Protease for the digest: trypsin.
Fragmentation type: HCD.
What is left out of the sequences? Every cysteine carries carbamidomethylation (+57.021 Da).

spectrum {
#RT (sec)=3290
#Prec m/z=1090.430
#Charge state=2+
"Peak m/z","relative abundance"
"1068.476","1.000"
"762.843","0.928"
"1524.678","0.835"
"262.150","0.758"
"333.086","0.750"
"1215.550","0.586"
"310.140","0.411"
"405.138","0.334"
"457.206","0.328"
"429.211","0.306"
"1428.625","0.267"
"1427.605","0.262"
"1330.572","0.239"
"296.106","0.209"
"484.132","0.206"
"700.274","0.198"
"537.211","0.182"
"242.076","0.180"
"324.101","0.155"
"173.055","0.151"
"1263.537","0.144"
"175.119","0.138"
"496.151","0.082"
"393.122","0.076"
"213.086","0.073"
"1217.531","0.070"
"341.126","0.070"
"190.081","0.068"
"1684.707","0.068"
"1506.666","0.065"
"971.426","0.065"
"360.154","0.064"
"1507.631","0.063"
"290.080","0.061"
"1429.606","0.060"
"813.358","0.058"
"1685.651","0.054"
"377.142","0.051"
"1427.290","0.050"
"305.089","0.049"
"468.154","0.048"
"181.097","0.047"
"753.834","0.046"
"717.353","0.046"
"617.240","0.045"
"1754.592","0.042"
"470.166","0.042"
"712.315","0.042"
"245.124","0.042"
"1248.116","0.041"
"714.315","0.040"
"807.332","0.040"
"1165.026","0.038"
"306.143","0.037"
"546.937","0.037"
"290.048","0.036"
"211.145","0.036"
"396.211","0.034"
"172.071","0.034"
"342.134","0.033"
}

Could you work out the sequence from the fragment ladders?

In neutral form, the 2+ precursor at m/z 1090.430 has a mass of 2178.845 Da.

y ions, from the C-terminus, starting at water plus a proton (19.018):
y1 175.119: +156.101 = R
y2 262.150: +87.031 = S
y4 537.211: +275.061 = maybe C(+57.02) + D; order not shown
y5 700.274: +163.063 = Y
y6 813.358: +113.084 = L/I
y8 971.426: +158.068 = maybe A + S, or G + T; order not shown
y9 1068.476: +97.050 = P
y10 1215.550: +147.074 = F
y11 1330.572: +115.022 = D
y13 1524.678: +194.106 = possibly P + P
y14 1684.707: +160.029 = C(+57.02)
Intact peptide (MH+) less the final y ion: 495.15 = an unresolved gap

b series read N-terminus first; origin at a proton (1.007):
b? 173.055: +172.048 = maybe D + G; order not shown
b? 333.086: +160.031 = C(+57.02)
b? 496.151: +163.065 = Y

Sequence with mass gaps: [172.048 Da]CYC[194.106 Da]DFP[158.068 Da]LY[275.061 Da]SR. L is written for L/I.

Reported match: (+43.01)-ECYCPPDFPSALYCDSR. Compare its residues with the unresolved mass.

(+43.01)-E weighs 172.048, for the gap of 172.048.
PP weighs 194.106, for the gap of 194.106.
SA weighs 158.069, for the gap of 158.068.
C(+57.02)D weighs 275.058, for the gap of 275.061.
Its calculated mass is 2178.845 Da, and the precursor gives 2178.845.

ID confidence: firm
Labelled peaks: {"b1": 173.06, "y1": 175.12, "int PD": 213.09, "y2-NH3": 245.12, "y2": 262.15, "int CY-CO": 296.11, "a2": 305.09, "int PPD": 310.14, "int CY": 324.10, "b2": 333.09, "y3-NH3": 360.15, "int PPDF": 457.21, "a3": 468.15, "int CYC": 484.13, "b3": 496.15, "y4": 537.21, "y5": 700.27, "y12 2+": 714.32, "y13-H2O 2+": 753.83, "y13 2+": 762.84, "y6": 813.36, "y8": 971.43, "y9": 1068.48, "y10": 1215.55, "y11": 1330.57, "y13-H2O": 1506.67, "y13": 1524.68, "y14": 1684.71}